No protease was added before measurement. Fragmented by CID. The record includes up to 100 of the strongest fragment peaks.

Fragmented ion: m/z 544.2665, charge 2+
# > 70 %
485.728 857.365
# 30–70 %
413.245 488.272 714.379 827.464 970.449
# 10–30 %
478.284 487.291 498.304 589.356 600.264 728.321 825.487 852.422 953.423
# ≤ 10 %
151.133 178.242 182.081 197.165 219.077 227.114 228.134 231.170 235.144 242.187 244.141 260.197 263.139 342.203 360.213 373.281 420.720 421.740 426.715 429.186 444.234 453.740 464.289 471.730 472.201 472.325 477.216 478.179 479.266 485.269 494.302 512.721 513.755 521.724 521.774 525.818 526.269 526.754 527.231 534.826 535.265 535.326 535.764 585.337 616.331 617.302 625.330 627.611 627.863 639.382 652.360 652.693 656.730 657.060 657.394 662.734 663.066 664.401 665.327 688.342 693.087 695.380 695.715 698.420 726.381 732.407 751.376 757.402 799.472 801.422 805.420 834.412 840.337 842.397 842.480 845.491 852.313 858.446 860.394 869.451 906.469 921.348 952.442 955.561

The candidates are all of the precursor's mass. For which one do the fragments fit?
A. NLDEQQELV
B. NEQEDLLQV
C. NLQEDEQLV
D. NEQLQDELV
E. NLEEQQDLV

A
Matching b and y ions: 11 for A, 2 for B, 7 for C, 5 for D and 5 for E.

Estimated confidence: almost certain
Assigned peaks:
- b7, 857.365
- y4, 488.272
- b8, 970.449
- b6, 728.321
- b5, 600.264
- b8-NH3, 953.423
- prec-H2O++ M+1, 535.764
- prec-H2O++, 535.265
- y2, 231.170
- b4, 472.201
- y5, 616.331
- y3, 360.213
- y7-H2O, 842.397
- b7-NH3, 840.337
- y7, 860.394
- b2, 228.134
- y3-H2O, 342.203
- b8-H2O, 952.442
Likely co-fragmented peptide: SRFPEALRL (2+), giving b2 244.141, y4 472.325, b5 617.302, b6 688.342, y6 698.420, b7 801.422, y7 845.491